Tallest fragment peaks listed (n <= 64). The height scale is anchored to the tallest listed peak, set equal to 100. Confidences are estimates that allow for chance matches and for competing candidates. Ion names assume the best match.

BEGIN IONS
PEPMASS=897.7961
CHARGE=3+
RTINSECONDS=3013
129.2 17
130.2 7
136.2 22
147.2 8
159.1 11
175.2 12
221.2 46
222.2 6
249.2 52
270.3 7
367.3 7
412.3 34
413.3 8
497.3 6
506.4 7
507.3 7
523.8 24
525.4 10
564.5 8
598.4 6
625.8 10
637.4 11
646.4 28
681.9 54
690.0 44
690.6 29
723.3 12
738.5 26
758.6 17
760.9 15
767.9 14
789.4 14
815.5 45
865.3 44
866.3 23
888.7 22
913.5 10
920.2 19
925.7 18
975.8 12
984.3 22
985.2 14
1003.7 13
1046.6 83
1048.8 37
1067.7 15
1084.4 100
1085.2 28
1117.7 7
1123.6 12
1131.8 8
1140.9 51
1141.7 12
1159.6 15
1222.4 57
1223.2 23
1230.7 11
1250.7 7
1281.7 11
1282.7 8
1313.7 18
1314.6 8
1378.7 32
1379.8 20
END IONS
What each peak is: y19^2 1084.4; y21^2 1222.4; b2 249.2; y20^2 1140.9; a2 221.2; y21^3 815.5; y12^2 690.0; y18^2 1048.8; b3 412.3; y12 1378.7; imm. Y 136.2; y17^2 or y8 984.3; y12 13C 1379.8; y16^2 920.2; b11 1313.7; y1-18 129.2; y13^2 758.6; y20^3 760.9; b10-17 1159.6; y19^3 723.3; y11 1281.7; y7 913.5; b4 525.4; b3 13C 413.3; b11 13C 1314.6; y1 147.2; y20-18^2 1131.8; y11 13C 1282.7; y13^3 506.4
First choice: TFYIAEQVSHHPPISAFYVSNRK
Assignment confidence: 99%
PTMs: none
Chemical formula: C125H183N33O34
Calculated monoisotopic mass: 2690.3605 Da
Share of listed intensity explained: 54%
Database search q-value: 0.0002
Source protein: Oxysterol-binding protein-related protein 8 (Osbpl8, B9EJ86)
Position in protein: 505-527
Protein's organism: Mus musculus
Observed mass: 2690.366 Da

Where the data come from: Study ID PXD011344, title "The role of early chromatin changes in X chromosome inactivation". Species sampled: Mus musculus. Conditions of this sample: strain: TX1072 female embryonic stem cell line or derived clone; material: embryonic stem cell nuclear extract; extract: anti-FLAG immunoprecipitation, on-bead digest. The proteins had been digested by trypsin. How were the spectra acquired? On Orbitrap Fusion, using HCD. MS2 resolution: low (0.5 m/z tolerance).